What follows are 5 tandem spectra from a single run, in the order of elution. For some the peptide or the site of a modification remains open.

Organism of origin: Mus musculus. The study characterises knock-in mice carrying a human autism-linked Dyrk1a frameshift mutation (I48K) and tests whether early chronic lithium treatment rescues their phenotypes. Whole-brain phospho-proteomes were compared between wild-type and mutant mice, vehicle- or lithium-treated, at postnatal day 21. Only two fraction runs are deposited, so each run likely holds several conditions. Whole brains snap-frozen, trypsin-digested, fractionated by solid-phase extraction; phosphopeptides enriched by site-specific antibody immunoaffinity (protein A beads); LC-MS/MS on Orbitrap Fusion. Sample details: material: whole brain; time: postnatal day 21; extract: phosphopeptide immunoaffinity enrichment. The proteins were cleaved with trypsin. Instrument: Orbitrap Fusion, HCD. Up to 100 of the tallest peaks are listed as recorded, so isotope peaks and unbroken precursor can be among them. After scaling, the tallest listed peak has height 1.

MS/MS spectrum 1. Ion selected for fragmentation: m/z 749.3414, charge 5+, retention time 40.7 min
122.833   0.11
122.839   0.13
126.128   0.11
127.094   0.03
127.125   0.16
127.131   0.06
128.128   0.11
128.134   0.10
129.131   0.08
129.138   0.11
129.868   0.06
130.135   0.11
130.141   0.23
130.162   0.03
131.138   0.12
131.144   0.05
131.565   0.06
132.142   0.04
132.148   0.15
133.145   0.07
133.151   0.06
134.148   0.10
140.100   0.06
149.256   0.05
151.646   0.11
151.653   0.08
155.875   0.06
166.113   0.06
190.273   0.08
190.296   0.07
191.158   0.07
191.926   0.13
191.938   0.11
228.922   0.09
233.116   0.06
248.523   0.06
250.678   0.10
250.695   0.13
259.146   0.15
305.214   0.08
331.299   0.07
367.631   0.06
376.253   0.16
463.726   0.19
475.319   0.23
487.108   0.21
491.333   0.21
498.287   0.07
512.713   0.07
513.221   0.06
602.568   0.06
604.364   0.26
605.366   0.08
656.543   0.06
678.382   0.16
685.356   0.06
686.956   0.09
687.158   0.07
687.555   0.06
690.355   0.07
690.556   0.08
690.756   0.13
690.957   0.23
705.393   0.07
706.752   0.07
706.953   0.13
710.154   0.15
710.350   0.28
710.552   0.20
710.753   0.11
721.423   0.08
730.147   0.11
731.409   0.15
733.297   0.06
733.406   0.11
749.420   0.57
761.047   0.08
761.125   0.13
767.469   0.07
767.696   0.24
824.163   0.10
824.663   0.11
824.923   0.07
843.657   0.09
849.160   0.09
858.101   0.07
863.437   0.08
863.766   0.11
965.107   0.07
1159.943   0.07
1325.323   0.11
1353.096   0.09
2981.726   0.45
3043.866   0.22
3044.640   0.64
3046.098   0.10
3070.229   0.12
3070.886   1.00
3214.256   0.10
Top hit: [+304.2071]-AVEEQGDDQDS[+79.9663]EK[+304.2071]S[+79.9663]K[+304.2071]PAGS[+79.9663]DGERR (confidence 0.80)
Peaks accounted for:
| m/z | ion |
|---|---|
| 126.128 | reporter |
| 127.125 | reporter |
| 127.131 | reporter |
| 128.128 | reporter |
| 128.134 | reporter |
| 129.131 | reporter |
| 129.138 | reporter |
| 130.135 | reporter |
| 130.141 | reporter |
| 131.138 | reporter |
| 131.144 | reporter |
| 132.142 | reporter |
| 132.148 | reporter |
| 133.145 | reporter |
| 133.151 | reporter |
| 134.148 | reporter |
| 166.113 | y(2)++ |
| 259.146 | y(4)++ |
| 305.214 | cleaved tag |
| 376.253 | b(1) |
| 463.726 | y(9)-H3PO4++ |
| 475.319 | b(2) |
| 512.713 | y(9)++ |
| 604.364 | b(3) |
| 605.366 | b(3) 13C |
| 733.406 | b(4) |

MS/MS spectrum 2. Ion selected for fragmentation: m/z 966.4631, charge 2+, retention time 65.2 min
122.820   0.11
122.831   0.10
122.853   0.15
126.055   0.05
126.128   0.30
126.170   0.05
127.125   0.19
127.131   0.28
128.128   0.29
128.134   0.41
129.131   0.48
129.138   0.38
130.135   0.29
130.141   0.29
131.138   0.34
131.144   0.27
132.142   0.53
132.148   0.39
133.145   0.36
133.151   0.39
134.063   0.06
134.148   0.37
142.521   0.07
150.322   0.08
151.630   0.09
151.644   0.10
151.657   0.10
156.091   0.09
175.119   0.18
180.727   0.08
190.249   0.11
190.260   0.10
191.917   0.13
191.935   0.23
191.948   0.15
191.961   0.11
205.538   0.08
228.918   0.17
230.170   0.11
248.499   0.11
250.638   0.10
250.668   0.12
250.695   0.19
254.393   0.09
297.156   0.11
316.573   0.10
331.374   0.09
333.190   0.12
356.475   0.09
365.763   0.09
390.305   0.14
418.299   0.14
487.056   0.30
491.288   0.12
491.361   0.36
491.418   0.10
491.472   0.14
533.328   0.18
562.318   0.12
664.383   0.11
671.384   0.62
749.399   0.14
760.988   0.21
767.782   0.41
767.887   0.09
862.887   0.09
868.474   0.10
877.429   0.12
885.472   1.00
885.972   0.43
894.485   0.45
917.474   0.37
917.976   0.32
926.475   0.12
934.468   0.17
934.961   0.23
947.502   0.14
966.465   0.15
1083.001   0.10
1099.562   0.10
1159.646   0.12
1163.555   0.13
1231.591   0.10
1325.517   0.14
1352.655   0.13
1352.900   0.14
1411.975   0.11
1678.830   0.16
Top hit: [+304.2071]-IDESPTM[+15.9949]S[+79.9663]PQLSAR (confidence 0.98)
Taxon: Mus musculus
Order taken from the database: E3-S4, P5-T6, M7-S8, P9-L11, S12-A13
Peaks accounted for:
| m/z | ion |
|---|---|
| 126.128 | reporter |
| 127.125 | reporter |
| 127.131 | reporter |
| 128.128 | reporter |
| 128.134 | reporter |
| 129.131 | reporter |
| 129.138 | reporter |
| 130.135 | reporter |
| 130.141 | reporter |
| 131.138 | reporter |
| 131.144 | reporter |
| 132.142 | reporter |
| 132.148 | reporter |
| 133.145 | reporter |
| 133.151 | reporter |
| 134.148 | reporter |
| 175.119 | y(1) |
| 333.190 | y(3) |
| 390.305 | a(1) |
| 418.299 | b(1) |
| 533.328 | b(2) |
| 671.384 | y(6) |
| 749.399 | b(4) |
| 917.474 | precursor-H3PO4++ |
| 917.976 | precursor-H3PO4++ 13C |
| 934.468 | precursor-CH4SO++ |
| 947.502 | b(6) |
| 966.465 | precursor++ |
| 1163.555 | b(8)-H3PO4 |

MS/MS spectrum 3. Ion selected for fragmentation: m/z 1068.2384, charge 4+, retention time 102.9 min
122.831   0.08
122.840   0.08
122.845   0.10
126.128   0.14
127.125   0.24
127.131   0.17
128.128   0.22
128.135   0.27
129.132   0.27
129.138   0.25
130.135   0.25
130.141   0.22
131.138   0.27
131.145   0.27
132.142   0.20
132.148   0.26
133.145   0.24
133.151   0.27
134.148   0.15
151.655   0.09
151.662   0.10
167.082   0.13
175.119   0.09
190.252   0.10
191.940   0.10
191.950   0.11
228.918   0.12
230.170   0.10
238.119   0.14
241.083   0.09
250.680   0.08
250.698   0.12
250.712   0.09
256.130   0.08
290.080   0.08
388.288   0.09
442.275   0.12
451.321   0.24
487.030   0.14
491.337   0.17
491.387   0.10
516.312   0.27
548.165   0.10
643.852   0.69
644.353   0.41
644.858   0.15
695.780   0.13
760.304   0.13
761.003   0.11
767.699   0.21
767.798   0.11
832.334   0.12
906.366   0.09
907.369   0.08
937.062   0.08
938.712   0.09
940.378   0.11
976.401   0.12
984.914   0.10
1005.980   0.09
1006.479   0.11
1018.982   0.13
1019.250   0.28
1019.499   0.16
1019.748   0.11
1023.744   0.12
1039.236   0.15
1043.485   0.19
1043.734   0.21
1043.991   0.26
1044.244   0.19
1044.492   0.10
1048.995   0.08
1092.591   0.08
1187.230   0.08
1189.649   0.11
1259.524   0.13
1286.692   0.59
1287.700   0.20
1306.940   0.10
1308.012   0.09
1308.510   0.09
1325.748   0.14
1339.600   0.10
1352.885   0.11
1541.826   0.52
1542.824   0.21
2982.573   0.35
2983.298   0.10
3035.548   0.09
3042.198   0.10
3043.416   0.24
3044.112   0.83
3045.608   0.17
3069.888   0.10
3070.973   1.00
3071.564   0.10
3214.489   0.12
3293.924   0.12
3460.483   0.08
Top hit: [+304.2071]-HHS[+79.9663]EEEGEAESGFSAVC[+57.0215]EEEIPSAPPSTSVSLETLR picked at isotope +1 (confidence 0.90)
Taxon: Mus musculus
Order taken from the database: H2-A9, S11-G12, F13-A15, V16-E20, P22-A24, S27-L35
Peaks accounted for:
| m/z | ion |
|---|---|
| 126.128 | reporter |
| 127.125 | reporter |
| 127.131 | reporter |
| 128.128 | reporter |
| 128.135 | reporter |
| 129.132 | reporter |
| 129.138 | reporter |
| 130.135 | reporter |
| 130.141 | reporter |
| 131.138 | reporter |
| 131.145 | reporter |
| 132.142 | reporter |
| 132.148 | reporter |
| 133.145 | reporter |
| 133.151 | reporter |
| 134.148 | reporter |
| 175.119 | y(1) |
| 238.119 | internal-PSA-H2O |
| 256.130 | internal-PSA |
| 442.275 | b(1) |
| 548.165 | internal-C[+57.0215]EEE |
| 643.852 | y(12)++ |
| 644.353 | y(12)++ 13C |
| 644.858 | y(12)++ 13C2 |
| 695.780 | b(9)++ |
| 760.304 | b(10)++ |
| 832.334 | b(12)++ |
| 940.378 | b(14)-H2O++ |
| 984.914 | b(15)++ |
| 1043.485 | precursor-H3PO4++++ |
| 1043.734 | precursor-H3PO4++++ 13C |
| 1043.991 | precursor-H3PO4++++ 13C2 |
| 1044.244 | precursor-H3PO4++++ 13C3 |
| 1092.591 | y(10) |
| 1189.649 | y(11) |
| 1286.692 | y(12) |
| 1287.700 | y(12) 13C |
| 1308.012 | b(20)++ |
| 1308.510 | b(20)++ 13C |
| 1541.826 | y(15) |
| 1542.824 | y(15) 13C |

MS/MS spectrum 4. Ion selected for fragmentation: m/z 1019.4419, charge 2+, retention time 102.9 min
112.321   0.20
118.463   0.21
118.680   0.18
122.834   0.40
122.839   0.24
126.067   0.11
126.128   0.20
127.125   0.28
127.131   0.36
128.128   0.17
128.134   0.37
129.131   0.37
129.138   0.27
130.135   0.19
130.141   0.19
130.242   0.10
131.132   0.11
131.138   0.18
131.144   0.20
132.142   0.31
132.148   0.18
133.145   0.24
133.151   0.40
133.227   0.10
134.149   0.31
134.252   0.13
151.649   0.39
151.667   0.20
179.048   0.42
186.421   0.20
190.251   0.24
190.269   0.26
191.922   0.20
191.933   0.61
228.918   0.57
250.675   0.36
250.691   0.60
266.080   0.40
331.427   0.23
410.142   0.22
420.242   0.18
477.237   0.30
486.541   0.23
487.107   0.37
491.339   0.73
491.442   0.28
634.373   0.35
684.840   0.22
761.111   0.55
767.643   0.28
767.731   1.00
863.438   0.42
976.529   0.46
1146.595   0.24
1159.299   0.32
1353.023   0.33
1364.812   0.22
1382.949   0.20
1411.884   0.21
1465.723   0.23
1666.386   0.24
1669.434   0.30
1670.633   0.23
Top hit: [+304.2071]-DLTGGDLTS[+79.9663]PDASASSC[+57.0215] (confidence 0.80); else [+304.2071]-DLTGGDLT[+79.9663]SPDASASSC[+57.0215] (confidence 0.05)
The fragments leave the site open.
Taxon: Mus musculus
Peaks accounted for under the best match:
| m/z | ion |
|---|---|
| 126.128 | reporter |
| 127.125 | reporter |
| 127.131 | reporter |
| 128.128 | reporter |
| 128.134 | reporter |
| 129.131 | reporter |
| 129.138 | reporter |
| 130.135 | reporter |
| 130.141 | reporter |
| 131.132 | reporter |
| 131.138 | reporter |
| 131.144 | reporter |
| 132.142 | reporter |
| 132.148 | reporter |
| 133.145 | reporter |
| 133.151 | reporter |
| 134.149 | reporter |
| 179.048 | y(1) |
| 266.080 | y(2) |
| 420.242 | b(1) |
| 634.373 | b(3) |
| 863.438 | b(6) |
| 976.529 | b(7) |
| 1146.595 | b(9)-H3PO4 |

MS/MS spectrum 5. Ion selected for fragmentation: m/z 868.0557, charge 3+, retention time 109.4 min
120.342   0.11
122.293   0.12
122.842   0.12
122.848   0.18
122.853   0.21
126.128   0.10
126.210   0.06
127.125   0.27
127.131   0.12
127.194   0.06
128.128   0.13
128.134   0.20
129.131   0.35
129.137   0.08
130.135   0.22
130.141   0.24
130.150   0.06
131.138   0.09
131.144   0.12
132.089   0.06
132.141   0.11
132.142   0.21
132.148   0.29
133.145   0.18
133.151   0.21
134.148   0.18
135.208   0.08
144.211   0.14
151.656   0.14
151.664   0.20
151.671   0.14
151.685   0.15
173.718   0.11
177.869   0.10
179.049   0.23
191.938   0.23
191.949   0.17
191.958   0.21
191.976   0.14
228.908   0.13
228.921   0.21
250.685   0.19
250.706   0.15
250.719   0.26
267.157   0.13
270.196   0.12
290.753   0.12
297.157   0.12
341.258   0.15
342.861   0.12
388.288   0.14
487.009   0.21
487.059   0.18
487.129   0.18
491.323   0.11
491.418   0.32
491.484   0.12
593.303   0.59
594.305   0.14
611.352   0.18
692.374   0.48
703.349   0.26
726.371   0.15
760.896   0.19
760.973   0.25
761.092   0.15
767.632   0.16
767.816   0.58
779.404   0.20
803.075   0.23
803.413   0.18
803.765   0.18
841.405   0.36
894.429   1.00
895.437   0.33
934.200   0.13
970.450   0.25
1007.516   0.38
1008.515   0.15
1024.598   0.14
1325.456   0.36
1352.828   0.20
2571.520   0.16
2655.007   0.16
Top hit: [+304.2071]-C[+57.0215]GAVSDLLS[+79.9663]DTEEDDK[+304.2071]C[+57.0215] (confidence 0.60); else [+304.2071]-C[+57.0215]GAVSDLLSDT[+79.9663]EEDDK[+304.2071]C[+57.0215] (confidence 0.40)
The fragments leave the site open.
Taxon: Mus musculus
Peaks accounted for under the best match:
| m/z | ion |
|---|---|
| 126.128 | reporter |
| 127.125 | reporter |
| 127.131 | reporter |
| 128.128 | reporter |
| 128.134 | reporter |
| 129.131 | reporter |
| 129.137 | reporter |
| 130.135 | reporter |
| 130.141 | reporter |
| 131.138 | reporter |
| 131.144 | reporter |
| 132.141 | reporter |
| 132.142 | reporter |
| 132.148 | reporter |
| 133.145 | reporter |
| 133.151 | reporter |
| 134.148 | reporter |
| 179.049 | y(1) |
| 593.303 | b(3) |
| 594.305 | b(3) 13C |
| 611.352 | y(2) |
| 692.374 | b(4) |
| 726.371 | y(3) |
| 779.404 | b(5) |
| 841.405 | y(4) |
| 894.429 | b(6) |
| 895.437 | b(6) 13C |
| 970.450 | y(5) |
| 1007.516 | b(7) |
| 1008.515 | b(7) 13C |